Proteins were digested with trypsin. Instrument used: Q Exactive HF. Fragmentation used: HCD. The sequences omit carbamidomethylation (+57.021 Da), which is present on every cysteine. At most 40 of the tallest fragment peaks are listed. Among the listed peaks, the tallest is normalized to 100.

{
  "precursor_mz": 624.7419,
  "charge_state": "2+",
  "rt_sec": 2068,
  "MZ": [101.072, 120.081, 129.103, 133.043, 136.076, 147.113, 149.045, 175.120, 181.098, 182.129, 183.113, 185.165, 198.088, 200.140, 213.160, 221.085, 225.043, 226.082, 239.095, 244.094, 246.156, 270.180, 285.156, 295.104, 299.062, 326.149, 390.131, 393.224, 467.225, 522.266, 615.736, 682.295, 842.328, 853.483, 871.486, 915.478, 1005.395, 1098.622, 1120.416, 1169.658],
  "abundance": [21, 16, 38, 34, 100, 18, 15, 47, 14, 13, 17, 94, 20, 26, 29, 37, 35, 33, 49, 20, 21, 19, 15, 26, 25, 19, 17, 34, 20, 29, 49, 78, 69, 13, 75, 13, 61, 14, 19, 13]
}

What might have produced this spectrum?
1. QDYCCEFAR (99%)

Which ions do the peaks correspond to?
101.072 -> a1 | 120.081 -> imm. F | 133.043 -> imm. C(cam) | 136.076 -> imm. Y | 175.120 -> y1 | 226.082 -> b2-H2O | 244.094 -> b2 | 246.156 -> y2 | 390.131 -> b3-NH3 | 393.224 -> y3 | 522.266 -> y4 | 615.736 -> prec-H2O(2+) | 682.295 -> y5 | 842.328 -> y6 | 1005.395 -> y7 | 1120.416 -> y8

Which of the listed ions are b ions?
b2.

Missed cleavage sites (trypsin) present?
Missed cleavages: none.

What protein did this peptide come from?
Spore coat associated protein JA (CotJA) (CD630_05960, Q189D6), residues 9 to 17.